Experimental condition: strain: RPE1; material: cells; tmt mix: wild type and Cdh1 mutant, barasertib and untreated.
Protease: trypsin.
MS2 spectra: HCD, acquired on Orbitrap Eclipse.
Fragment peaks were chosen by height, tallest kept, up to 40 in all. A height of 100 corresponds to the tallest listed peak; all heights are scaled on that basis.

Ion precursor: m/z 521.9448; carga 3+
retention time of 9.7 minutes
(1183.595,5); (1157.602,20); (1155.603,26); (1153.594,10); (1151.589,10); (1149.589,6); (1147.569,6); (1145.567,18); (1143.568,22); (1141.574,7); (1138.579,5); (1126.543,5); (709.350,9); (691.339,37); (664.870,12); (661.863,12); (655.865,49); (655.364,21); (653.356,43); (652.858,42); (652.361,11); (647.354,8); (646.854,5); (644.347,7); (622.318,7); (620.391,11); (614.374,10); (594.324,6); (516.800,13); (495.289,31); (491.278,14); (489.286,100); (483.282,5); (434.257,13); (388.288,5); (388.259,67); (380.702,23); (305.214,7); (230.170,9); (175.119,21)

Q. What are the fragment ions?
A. 175.119: y1, 305.214: tag ion, 388.259: y4++, 434.257: b1, 489.286: prec-H3PO4+++, 491.278: b2, 516.800: y7-H3PO4++, 594.324: a3, 622.318: b3, 691.339: b4-H3PO4

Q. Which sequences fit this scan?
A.
* [TMTpro]-EGMS[Phospho]PAK[TMTpro]R: 98%